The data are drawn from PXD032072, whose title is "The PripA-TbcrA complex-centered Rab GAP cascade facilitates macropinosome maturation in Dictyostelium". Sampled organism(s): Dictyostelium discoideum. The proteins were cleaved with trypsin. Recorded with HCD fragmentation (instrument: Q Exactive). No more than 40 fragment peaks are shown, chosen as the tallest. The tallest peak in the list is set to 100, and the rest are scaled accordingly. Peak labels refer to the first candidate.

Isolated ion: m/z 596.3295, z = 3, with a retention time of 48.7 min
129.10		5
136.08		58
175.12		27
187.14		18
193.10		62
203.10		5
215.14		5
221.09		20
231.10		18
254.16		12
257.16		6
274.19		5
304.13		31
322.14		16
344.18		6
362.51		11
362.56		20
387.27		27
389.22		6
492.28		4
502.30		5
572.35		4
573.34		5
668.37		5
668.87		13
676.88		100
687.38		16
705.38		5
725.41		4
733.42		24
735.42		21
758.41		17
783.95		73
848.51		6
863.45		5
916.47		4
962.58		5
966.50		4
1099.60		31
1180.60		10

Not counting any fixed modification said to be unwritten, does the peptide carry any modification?
No, nothing to report.

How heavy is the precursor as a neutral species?
1785.967 Da. Working: subtract the proton mass 1.00728 from the m/z, then multiply by 3.

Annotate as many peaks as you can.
{"immonium Y": 136.08, "y1": 175.12, "int. TL-CO": 187.14, "a2": 193.10, "int. TL": 215.14, "b2": 221.09, "int. PR": 254.16, "y2-NH3": 257.16, "y2": 274.19, "b3-H2O": 304.13, "b3": 322.14, "y3": 387.27, "y4": 502.30, "y5": 573.34, "y12-NH3++": 668.37, "y12++": 676.88, "y6": 687.38, "y13++": 733.42, "y7": 758.41, "y14++": 783.95, "b8": 916.47, "y10": 1099.60}

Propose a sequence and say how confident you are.
GYTLPRPMIANADIVR, probability 99%

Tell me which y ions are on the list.
y1, y2, y3, y4, y5, y6, y7, y10, y12, y13 and y14.

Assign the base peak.
Ion y12++ is the peak at m/z 676.88: the last 12 residues (PRPMIANADIVR), charge 2+.